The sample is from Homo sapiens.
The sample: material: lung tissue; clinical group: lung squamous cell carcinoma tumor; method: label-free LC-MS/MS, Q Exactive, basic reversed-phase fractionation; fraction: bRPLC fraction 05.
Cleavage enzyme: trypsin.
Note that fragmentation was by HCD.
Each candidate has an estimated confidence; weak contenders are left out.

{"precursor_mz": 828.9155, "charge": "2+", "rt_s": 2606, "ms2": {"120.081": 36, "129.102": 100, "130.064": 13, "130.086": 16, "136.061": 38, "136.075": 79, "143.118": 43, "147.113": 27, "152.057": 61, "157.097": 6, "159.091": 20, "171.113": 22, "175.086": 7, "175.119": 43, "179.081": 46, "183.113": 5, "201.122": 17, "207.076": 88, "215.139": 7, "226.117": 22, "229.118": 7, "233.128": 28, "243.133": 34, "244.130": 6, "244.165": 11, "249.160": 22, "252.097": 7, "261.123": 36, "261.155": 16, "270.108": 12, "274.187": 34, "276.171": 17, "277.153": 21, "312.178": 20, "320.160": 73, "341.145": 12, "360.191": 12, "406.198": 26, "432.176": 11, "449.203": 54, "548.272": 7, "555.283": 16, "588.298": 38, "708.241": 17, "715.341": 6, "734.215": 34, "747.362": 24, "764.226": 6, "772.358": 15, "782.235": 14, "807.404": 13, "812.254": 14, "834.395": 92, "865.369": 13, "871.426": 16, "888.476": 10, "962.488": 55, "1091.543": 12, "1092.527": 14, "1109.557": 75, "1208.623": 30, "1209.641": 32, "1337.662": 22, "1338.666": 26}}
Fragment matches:
175.119	y1+ +R
274.187	y2+ +V
747.362	y6+
834.395	y7+ +S
962.488	y8+ +K
1109.557	y9+ +F
555.283	y9++
1208.623	y10+ +V
1337.662	y11+ +E
207.076	b1+ +[Carbamyl]-Y
320.160	b2+ +I
449.203	b3+ +E
548.272	b4+ +V
1091.543	y9-H2O+
1092.527	y9-NH3+
179.081	a1+
201.122	internal EV-CO
215.139	internal IE-CO
229.118	internal EV
243.133	internal IE
276.171	internal FK
120.081	imm(F)
136.075	imm(Y)
1338.666	y11+ isotope
Sequence: [Carbamyl]-YIEVFKSSQEEVR
Match confidence: almost certain
Alternatives: n/a
Formula: C73H113N19O25
Precursor error: +0.6 ppm
Matched intensity: 52%
Bond coverage: 9 of 12
From protein: Heterogeneous nuclear ribonucleoprotein F (HNRNPF, P52597)
Protein positions: 180-192
Protein's organism: Homo sapiens
Precursor neutral mass: 1655.816 Da